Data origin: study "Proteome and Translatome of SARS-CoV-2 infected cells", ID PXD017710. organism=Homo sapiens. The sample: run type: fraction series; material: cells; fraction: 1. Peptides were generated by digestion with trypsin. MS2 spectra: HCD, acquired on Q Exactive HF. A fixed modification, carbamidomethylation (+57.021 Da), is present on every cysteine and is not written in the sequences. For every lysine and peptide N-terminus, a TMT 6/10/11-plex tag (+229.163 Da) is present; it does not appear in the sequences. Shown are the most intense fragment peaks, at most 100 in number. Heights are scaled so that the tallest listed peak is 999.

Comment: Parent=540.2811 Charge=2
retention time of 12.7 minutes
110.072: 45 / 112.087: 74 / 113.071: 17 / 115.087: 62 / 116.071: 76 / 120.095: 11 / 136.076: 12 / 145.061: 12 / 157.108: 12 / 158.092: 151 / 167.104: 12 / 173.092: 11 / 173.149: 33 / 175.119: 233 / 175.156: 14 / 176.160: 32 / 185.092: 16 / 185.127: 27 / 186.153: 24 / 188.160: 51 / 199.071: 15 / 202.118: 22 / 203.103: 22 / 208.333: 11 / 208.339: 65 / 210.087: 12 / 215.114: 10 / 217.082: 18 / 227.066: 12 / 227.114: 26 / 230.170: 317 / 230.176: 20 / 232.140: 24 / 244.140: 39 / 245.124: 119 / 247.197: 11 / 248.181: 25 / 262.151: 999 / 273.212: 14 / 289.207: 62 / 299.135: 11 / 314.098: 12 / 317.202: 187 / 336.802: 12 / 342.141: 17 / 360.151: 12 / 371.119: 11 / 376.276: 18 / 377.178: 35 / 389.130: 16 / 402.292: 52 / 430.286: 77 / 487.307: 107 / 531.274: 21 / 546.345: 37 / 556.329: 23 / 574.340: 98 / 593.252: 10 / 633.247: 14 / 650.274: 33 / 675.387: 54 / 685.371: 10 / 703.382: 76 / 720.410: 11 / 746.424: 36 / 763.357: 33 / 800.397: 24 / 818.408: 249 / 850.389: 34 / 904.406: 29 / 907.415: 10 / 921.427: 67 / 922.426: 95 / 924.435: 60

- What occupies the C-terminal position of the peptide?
  Arginine, i.e. R.

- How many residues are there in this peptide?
  The peptide is 8 residues long.

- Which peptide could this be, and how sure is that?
  SLGSEDSR
How sure: very high, 99%
Close rivals: none

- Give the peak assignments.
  [(112.087, "imm. R-NH3"), (145.061, "internal GS"), (157.108, "y1-H2O"), (158.092, "y1-NH3"), (175.119, "y1"), (199.071, "internal SE-H2O"), (217.082, "internal SE"), (230.170, "cleaved tag"), (244.140, "y2-H2O"), (245.124, "y2-NH3"), (262.151, "y2"), (289.207, "a1"), (317.202, "b1"), (360.151, "y3-NH3"), (377.178, "y3"), (389.130, "internal GSED"), (402.292, "a2"), (430.286, "b2"), (487.307, "b3"), (531.274, "parent-H2O 2+"), (546.345, "a4"), (556.329, "b4-H2O"), (574.340, "b4"), (593.252, "y5"), (633.247, "y6-NH3"), (650.274, "y6"), (675.387, "a5"), (685.371, "b5-H2O"), (703.382, "b5"), (763.357, "y7"), (800.397, "b6-H2O"), (818.408, "b6")]

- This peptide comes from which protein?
  Gasdermin-B (GSDMB, Q8TAX9), residues 245 to 252.

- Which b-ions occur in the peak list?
  b1, b2, b3, b4, b5 and b6.